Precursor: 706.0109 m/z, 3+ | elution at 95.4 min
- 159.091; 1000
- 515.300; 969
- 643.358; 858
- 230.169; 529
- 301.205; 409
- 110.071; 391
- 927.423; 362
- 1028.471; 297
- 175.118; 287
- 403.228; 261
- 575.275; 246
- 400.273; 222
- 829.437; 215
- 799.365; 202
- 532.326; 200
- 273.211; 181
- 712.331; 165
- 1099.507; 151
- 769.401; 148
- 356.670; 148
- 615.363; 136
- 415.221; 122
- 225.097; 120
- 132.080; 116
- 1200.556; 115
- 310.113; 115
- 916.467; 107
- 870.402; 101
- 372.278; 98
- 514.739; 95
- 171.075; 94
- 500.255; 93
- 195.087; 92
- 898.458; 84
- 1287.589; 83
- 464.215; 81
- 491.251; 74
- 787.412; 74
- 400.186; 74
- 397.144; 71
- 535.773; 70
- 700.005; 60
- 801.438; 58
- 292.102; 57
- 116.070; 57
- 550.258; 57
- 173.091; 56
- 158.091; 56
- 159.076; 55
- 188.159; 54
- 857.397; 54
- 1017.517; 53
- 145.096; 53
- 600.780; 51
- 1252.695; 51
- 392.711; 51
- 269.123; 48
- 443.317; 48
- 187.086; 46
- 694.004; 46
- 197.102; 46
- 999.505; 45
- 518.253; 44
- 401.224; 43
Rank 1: [+229.1629]-AVDQWSTATGASHGDVER
Match probability: 0.99
Alternative assignments: none
PTMs: a TMT 6/10/11-plex tag on the N-terminus
Calculated monoisotopic mass: 2115.0184 Da
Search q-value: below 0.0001
Source protein: Galectin-3-binding protein (Lgals3bp, O70513)
Position in protein: 324-341
Species: Rattus norvegicus
Precursor neutral mass: 2115.011 Da
Labelled peaks: 175.118 y1, 403.228 y3, 518.253 y4, 575.275 y5, 712.331 y6, 356.670 y6++, 799.365 y7, 400.186 y7++, 870.402 y8, 927.423 y9, 464.215 y9++, 1028.471 y10, 514.739 y10++, 1099.507 y11, 550.258 y11++, 1200.556 y12, 600.780 y12++, 1287.589 y13, 301.205 b1, 400.273 b2, 515.300 b3, 643.358 b4, 829.437 b5, 916.467 b6, 1017.517 b7, 857.397 b15++, 158.091 y1-NH3, 898.458 b6-H2O, 999.505 b7-H2O, 273.211 a1, 372.278 a2, 615.363 a4, 801.438 a5, 700.005 p-H2O+++, 145.096 internal TA-CO, 159.076 internal TG, 173.091 internal TA, 195.087 internal HG, 197.102 internal SH-CO, 225.097 internal SH, 310.113 internal HGD, 397.144 internal SHGD, 110.071 Imm-H, 159.091 Imm-W, 230.169 cleaved tag

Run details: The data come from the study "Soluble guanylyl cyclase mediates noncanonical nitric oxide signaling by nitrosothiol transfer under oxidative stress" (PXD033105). Species in the dataset: Mus musculus and Rattus norvegicus. Protease: trypsin. These spectra were measured on Q Exactive HF.